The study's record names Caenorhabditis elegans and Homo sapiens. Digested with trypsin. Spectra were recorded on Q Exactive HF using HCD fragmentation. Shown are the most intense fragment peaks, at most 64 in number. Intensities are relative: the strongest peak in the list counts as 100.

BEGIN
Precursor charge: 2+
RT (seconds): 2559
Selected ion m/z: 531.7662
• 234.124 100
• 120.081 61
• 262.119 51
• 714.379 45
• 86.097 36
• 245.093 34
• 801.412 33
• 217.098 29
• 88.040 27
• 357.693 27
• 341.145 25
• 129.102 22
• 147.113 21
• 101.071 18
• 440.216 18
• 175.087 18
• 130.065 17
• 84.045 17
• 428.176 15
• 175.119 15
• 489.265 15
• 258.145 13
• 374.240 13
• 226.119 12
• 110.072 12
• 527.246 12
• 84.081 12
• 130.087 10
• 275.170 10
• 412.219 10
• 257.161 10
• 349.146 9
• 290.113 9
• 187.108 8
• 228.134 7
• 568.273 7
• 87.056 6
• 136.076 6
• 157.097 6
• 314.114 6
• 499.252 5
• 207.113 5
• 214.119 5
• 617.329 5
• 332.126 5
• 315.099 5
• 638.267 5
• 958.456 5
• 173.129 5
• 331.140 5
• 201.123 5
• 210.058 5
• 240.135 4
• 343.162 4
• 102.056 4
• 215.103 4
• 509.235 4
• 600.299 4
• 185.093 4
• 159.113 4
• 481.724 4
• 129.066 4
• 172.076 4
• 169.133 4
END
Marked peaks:
m/z 147.113: y1 +K
m/z 275.170: y2 +Q
m/z 374.240: y3 +V
m/z 489.265: y4 +D
m/z 617.329: y5 +Q
m/z 714.379: y6 +P
m/z 357.693: y6 2+
m/z 801.412: y7 +S
m/z 262.119: b2 +NF
m/z 349.146: b3 +S
m/z 129.102: y1-H2O
m/z 130.087: y1-NH3
m/z 257.161: y2-H2O
m/z 258.145: y2-NH3
m/z 600.299: y5-NH3
m/z 245.093: b2-NH3
m/z 331.140: b3-H2O
m/z 332.126: b3-NH3
m/z 87.056: a1
m/z 234.124: a2
m/z 157.097: internal-SP-CO
m/z 185.093: internal-SP
m/z 187.108: internal-DV-CO
m/z 215.103: internal-DV
m/z 226.119: internal-PQ
m/z 228.134: internal-VQ
m/z 341.145: internal-PQD
m/z 343.162: internal-QDV
m/z 428.176: internal-SPQD
m/z 440.216: internal-PQDV
m/z 568.273: internal-PQDVQ
m/z 84.045: immonium Q-NH3
m/z 84.081: immonium K-NH3
m/z 88.040: immonium D
m/z 101.071: immonium Q
m/z 120.081: immonium F
Possible peptides:
#1 NFSPQDVQK (confidence 0.99)
Modifications: none; Molecular formula: C46H71N13O16; Calculated mass: 1061.5142 Da; Matched intensity: 73%; Bonds covered: 7 of 8; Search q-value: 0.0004; Order not fixed by the main ion series: N1-F2